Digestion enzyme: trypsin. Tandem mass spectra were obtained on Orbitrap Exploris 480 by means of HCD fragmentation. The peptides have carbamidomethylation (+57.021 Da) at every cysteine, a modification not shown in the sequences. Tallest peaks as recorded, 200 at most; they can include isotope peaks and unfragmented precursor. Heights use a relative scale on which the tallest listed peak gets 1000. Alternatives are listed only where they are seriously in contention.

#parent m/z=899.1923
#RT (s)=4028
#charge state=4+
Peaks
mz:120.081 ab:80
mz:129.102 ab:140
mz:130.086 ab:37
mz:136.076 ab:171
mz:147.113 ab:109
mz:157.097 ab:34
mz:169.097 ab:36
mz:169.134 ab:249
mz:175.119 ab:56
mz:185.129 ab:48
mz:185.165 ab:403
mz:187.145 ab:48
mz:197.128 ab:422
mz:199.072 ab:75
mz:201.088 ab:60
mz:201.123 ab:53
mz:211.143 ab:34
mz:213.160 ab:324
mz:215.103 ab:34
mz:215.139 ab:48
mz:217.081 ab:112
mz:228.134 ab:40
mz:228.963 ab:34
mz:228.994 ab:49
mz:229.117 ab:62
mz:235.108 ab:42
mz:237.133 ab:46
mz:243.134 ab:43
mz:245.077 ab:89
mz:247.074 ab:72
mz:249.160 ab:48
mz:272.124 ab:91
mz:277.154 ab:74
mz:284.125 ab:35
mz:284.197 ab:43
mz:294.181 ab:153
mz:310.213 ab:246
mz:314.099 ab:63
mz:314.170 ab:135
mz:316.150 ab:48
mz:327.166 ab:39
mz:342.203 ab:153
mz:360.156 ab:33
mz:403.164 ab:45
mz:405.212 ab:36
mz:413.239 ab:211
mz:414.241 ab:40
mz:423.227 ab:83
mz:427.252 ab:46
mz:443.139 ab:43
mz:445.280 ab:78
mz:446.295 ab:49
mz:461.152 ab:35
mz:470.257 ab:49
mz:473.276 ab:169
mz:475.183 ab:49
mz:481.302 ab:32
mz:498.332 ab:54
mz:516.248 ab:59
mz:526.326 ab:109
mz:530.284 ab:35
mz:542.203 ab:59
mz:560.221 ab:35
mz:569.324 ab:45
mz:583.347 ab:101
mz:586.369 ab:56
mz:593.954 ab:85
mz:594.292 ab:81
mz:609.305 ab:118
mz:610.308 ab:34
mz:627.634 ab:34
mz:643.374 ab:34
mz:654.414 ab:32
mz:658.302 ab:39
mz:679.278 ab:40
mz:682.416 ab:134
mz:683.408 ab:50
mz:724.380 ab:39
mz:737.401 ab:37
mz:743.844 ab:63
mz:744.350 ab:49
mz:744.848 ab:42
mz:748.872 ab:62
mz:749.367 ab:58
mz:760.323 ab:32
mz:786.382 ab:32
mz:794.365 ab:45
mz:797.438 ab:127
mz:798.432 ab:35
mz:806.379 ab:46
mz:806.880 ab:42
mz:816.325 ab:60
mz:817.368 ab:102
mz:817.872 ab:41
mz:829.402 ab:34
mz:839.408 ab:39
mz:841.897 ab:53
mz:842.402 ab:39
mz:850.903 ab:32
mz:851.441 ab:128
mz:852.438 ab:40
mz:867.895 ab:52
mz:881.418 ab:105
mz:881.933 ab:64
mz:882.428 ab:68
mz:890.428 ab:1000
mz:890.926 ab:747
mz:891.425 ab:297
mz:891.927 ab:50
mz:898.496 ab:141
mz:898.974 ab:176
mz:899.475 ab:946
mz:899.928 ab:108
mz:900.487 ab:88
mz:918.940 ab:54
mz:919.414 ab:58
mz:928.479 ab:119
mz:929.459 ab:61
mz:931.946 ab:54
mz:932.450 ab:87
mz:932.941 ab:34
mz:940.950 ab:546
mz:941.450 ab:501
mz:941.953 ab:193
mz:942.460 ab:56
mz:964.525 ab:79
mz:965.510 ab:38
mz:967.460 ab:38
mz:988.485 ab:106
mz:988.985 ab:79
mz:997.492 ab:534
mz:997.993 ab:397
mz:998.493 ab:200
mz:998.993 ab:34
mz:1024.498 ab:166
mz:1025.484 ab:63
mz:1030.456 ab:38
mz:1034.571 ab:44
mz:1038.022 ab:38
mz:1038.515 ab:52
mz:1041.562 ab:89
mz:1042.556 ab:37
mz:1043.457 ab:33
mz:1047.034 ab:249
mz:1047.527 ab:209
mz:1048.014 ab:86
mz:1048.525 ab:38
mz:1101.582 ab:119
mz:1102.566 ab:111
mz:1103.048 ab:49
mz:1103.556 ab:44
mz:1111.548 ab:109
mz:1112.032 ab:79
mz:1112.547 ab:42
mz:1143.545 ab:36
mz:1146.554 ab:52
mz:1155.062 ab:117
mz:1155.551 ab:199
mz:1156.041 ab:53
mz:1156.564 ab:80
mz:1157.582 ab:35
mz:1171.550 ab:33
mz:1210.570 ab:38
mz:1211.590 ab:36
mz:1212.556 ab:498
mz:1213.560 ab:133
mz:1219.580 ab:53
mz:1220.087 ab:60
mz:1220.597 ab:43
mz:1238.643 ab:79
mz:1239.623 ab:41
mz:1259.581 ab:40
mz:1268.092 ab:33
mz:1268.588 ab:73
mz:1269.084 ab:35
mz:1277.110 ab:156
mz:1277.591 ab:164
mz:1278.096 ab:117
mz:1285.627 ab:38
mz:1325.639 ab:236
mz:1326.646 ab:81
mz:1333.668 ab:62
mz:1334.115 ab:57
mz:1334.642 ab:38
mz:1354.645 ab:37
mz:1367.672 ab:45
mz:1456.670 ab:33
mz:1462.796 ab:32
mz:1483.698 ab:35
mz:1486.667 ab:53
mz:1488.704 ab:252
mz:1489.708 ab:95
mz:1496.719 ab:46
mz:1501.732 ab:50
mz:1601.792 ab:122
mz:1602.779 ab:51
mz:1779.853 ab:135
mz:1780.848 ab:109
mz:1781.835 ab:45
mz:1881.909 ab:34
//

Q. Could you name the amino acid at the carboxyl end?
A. Lysine, written K.

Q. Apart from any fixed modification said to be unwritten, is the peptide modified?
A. No, nothing to report.

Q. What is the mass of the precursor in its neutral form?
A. With 1.00728 as the proton mass, (m/z − 1.00728) × 4 = 3592.740 Da.

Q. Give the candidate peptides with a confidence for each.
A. {"VLEALGVDMIDESEVLTPADEEHHINKWEFK": "99%"}

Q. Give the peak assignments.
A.
imm F: 120.08
y1-H2O: 129.10
y1-NH3: 130.09
y1: 147.11
internal GV: 157.10
internal PA: 169.10
internal AL: 185.13
a2: 185.17
internal LT-CO: 187.15
internal LT-H2O: 197.13
internal ES-H2O: 199.07
internal EA: 201.09
internal ID-CO: 201.12
b2: 213.16
internal VD: 215.10
internal LT: 215.14
internal ES: 217.08
internal IN: 228.13
internal ID: 229.12
internal LE: 243.13
internal DE: 245.08
internal DM: 247.07
internal GVD: 272.12
y2-NH3: 277.15
internal PAD: 284.13
y2: 294.18
internal LEA: 314.17
internal SEV: 316.15
b3: 342.20
internal DMI: 360.16
internal GVDM: 403.16
y3-H2O: 405.21
b4: 413.24
b4 13C: 414.24
y3: 423.23
internal LEAL: 427.25
internal DESE: 461.15
internal DMID: 475.18
a5: 498.33
b5: 526.33
b6: 583.35
y14 3+: 593.95
y14 3+ 13C: 594.29
y4: 609.31
y4 13C: 610.31
y15 3+: 627.63
a7: 654.41
b7: 682.42
y5: 737.40
y11 2+: 748.87
y11 2+ 13C: 749.37
b8: 797.44
y12 2+: 806.38
y12 2+ 13C: 806.88
y13 2+: 841.90
y13 2+ 13C: 842.40
y6: 851.44
y6 13C: 852.44
y14-H2O 2+: 881.42
y14 2+: 890.43
y14 2+ 13C: 890.93
y14 2+ 13C2: 891.43
y14 2+ 13C3: 891.93
a9: 900.49
b9: 928.48
y15-H2O 2+: 931.95
y15-NH3 2+: 932.45
y15 2+: 940.95
y15 2+ 13C: 941.45
y15 2+ 13C2: 941.95
y15 2+ 13C3: 942.46
y7: 964.53
y16-H2O 2+: 988.49
y16-H2O 2+ 13C: 988.99
y16 2+: 997.49
y16 2+ 13C: 997.99
y16 2+ 13C2: 998.49
y16 2+ 13C3: 998.99
y17-H2O 2+: 1038.02
b10: 1041.56
b10 13C: 1042.56
y17 2+: 1047.03
y17 2+ 13C: 1047.53
y8: 1101.58
y18-NH3 2+: 1103.05
y18-NH3 2+ 13C: 1103.56
y18 2+: 1111.55
y19-NH3 2+: 1146.55
y19 2+: 1155.06
y20-H2O 2+: 1210.57
y20 2+: 1219.58
y20 2+ 13C: 1220.09
y20 2+ 13C2: 1220.60
y9: 1238.64
y21-H2O 2+: 1268.09
y21-NH3 2+: 1268.59
y21-NH3 2+ 13C: 1269.08
y21 2+: 1277.11
b12: 1285.63
b13-H2O: 1354.65
y10: 1367.67
y24 2+: 1456.67
b14-H2O: 1483.70
y11: 1496.72
b14: 1501.73
y14: 1779.85
y14 13C: 1780.85

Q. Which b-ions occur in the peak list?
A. b2, b3, b4, b5, b6, b7, b8, b9, b10, b12 and b14.

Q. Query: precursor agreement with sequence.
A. The m/z calculates to 899.1922, so the error is +0.1 ppm.

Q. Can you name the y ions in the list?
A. y1, y2, y3, y4, y5, y6, y7, y8, y9, y10, y11, y12, y13, y14, y15, y16, y17, y18, y19, y20, y21 and y24.